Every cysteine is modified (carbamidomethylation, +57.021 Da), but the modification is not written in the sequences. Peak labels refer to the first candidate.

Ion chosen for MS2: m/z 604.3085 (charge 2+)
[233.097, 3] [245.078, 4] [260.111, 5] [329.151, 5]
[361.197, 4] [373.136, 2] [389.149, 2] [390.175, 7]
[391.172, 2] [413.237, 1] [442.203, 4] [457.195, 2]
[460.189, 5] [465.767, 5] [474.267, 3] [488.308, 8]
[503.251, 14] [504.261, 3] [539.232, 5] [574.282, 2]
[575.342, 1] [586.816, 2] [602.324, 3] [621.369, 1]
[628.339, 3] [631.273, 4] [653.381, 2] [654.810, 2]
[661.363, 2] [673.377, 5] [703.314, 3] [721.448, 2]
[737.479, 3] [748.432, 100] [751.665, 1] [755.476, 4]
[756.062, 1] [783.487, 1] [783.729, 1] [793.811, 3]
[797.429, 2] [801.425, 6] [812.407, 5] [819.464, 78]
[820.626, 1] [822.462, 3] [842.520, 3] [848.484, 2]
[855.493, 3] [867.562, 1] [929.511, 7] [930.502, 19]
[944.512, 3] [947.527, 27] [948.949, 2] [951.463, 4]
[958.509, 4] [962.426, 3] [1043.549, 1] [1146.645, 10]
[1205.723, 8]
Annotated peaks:
- 233.097: a2
- 389.149: b3
- 460.189: b4
- 474.267: y8^2
- 488.308: y4
- 503.251: int. PYEL
- 539.232: b5-H2O
- 602.324: int. PYELV
- 748.432: y6
- 819.464: y7
- 929.511: y8-H2O
- 930.502: y8-NH3
- 947.527: y8
- 962.426: b8
Candidate peptides: {"EMQAPYELVK": 0.99}
Elemental formula: C54H86N12O17S | Calculated monoisotopic mass: 1206.5955 Da | Error: +5.8 ppm | Backbone bonds with an ion: 5 of 9 | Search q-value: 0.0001 | Observed mass: 1206.602 Da | Order not shown by the fragments: E1-M2, P5-Y6, E7-L8, V9-K10

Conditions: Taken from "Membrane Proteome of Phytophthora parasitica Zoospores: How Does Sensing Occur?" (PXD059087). Species: Phytophthora nicotianae. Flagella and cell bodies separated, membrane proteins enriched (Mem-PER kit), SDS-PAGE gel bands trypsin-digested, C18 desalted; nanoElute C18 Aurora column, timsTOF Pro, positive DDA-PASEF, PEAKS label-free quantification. Recorded for this sample: material: zoospore flagella membrane fraction; time: zoospore stage; medium: V8 liquid medium, then 2% water agar for 7 days, zoospores released in water; extract: membrane-enriched (Mem-PER), SDS-PAGE gel band in-gel tryptic digest. Proteolysis: trypsin. The mass spectrometer was timsTOF Pro.